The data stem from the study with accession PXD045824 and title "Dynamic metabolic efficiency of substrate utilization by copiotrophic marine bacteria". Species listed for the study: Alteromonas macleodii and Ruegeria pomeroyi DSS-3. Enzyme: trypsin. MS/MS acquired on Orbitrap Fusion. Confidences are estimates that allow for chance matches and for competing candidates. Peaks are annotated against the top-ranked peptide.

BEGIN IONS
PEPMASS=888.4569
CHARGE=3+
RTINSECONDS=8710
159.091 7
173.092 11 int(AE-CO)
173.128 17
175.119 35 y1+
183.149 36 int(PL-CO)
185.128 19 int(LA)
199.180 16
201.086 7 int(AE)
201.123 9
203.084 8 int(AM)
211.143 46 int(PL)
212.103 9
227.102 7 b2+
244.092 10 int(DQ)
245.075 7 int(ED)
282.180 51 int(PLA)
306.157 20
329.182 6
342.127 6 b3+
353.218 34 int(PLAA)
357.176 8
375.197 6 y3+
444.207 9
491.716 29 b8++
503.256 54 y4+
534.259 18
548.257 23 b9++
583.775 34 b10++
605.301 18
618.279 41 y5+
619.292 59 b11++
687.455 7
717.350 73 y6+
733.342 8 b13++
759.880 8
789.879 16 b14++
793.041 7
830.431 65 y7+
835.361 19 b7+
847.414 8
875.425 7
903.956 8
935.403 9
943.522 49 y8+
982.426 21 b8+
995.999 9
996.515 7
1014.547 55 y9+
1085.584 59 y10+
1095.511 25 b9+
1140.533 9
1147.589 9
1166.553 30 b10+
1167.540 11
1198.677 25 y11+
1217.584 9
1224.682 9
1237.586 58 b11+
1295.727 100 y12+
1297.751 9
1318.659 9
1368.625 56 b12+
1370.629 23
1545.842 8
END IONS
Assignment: PEDLNHEFLAAMPLAALLVDQAER
Confidence: high
Modified residues: none | Formula: C118H187N31O37S | Calculated monoisotopic mass: 2662.3425 Da | Precursor mass error: +2.4 ppm | Share of listed intensity explained: 80% | Backbone bonds with an ion: 18 of 23 | Species: Ruegeria pomeroyi | Order taken from the database: P1-E2, L4-E7, A22-E23